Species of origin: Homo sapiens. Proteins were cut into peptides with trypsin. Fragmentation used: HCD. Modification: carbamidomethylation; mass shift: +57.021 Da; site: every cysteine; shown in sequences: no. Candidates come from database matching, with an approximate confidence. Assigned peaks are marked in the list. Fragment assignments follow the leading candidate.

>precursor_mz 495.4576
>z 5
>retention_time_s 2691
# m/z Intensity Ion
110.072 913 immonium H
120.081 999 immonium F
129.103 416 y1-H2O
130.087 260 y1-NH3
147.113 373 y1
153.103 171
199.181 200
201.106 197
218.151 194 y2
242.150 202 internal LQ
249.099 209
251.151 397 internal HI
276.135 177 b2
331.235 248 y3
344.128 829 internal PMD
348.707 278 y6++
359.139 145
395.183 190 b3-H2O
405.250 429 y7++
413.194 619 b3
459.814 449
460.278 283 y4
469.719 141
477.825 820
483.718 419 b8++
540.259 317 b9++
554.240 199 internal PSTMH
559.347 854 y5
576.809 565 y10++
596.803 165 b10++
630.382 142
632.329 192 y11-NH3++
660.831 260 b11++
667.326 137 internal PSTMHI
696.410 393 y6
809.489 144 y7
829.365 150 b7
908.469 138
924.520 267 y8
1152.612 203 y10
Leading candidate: FQHPSTMHILQPMDIHVELAK at M+1
Confidence: high, 90%
Modified residues: none
Monoisotopic mass: 2471.2454 Da
Matched intensity: 81%
From protein: Intermembrane lipid transfer protein VPS13C (VPS13C, Q709C8)
Protein's organism: Homo sapiens
Stretches of unproven order: F1-Q2, P4-M7, P12-M13